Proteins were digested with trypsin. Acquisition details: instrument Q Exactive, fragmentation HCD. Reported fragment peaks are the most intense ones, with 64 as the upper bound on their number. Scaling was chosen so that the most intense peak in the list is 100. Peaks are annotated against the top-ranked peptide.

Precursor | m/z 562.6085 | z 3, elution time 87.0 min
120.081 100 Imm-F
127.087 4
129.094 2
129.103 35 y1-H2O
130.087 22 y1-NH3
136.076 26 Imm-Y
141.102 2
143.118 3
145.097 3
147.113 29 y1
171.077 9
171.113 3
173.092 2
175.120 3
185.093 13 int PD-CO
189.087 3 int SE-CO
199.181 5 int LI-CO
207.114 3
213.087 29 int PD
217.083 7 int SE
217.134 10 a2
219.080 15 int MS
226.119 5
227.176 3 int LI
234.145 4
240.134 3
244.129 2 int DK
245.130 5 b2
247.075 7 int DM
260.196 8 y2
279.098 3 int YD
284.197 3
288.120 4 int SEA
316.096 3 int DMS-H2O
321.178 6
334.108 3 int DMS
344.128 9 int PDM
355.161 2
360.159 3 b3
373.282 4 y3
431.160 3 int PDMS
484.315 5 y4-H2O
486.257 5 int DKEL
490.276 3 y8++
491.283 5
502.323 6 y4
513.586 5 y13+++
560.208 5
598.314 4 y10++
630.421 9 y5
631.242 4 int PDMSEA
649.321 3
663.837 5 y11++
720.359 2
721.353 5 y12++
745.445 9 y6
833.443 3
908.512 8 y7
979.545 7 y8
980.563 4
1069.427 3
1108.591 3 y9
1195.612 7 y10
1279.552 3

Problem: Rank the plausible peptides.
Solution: FPDMSEAYDKELIK
Confidence in the match: 0.99